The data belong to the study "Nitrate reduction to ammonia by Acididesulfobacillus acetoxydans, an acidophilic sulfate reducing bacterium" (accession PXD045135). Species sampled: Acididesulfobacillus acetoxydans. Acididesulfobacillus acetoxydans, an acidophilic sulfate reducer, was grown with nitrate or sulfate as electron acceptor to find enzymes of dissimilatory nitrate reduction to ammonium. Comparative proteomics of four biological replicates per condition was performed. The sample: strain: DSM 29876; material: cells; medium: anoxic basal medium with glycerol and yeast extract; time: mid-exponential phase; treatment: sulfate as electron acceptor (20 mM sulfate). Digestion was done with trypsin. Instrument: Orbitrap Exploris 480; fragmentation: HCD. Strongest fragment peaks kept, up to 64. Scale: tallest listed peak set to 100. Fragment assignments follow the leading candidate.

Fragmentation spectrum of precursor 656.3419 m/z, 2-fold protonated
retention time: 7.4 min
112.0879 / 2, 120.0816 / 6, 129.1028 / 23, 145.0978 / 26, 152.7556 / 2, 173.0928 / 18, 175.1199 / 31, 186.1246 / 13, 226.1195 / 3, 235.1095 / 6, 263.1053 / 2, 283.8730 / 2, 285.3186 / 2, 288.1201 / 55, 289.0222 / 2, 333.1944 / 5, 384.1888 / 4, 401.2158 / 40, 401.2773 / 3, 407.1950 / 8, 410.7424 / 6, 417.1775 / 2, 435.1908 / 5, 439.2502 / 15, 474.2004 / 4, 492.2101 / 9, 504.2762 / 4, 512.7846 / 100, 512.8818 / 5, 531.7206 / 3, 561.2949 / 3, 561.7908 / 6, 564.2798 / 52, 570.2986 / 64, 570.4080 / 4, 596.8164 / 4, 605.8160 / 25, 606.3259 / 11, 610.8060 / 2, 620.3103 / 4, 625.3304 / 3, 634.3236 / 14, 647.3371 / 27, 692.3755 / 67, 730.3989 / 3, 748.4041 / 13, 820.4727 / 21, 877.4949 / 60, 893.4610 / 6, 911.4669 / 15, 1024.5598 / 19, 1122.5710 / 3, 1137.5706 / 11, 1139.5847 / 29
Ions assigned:
175.12,y1 +R
401.22,y3 +PE
564.28,y4 +Y
692.38,y5 +K
820.47,y6 +K
410.74,y6^2
877.49,y7 +G
439.25,y7^2
1024.56,y8 +F
512.78,y8^2
1139.58,y9 +D
570.30,y9^2
605.82,y10^2 +A
173.09,b2 +TA
288.12,b3 +D
435.19,b4 +F
492.21,b5 +G
620.31,b6 +K
748.40,b7 +K
911.47,b8 +Y
1137.57,b10 +PE
384.19,y3-17
504.28,y8-17^2
1122.57,y9-17
561.29,y9-18^2
561.79,y9-17^2
596.82,y10-18^2
417.18,b4-18
474.20,b5-18
730.40,b7-18
893.46,b8-18
145.10,a2
407.20,a4
647.34,precursor-18^2
186.12,int. GK
235.11,int. DF-28
263.11,int. DF
333.19,int. FGK
112.09,imm. R-17
120.08,imm. F
Best match: TADFGKKYPER - high, 99%
Mods: none
Elemental formula: C59H90N16O18
Calculated mass: 1310.6619 Da
Matched intensity: 91%
Bond coverage: 9 of 10
Observed mass: 1310.669 Da
Residues whose order the peaks leave open: P9-E10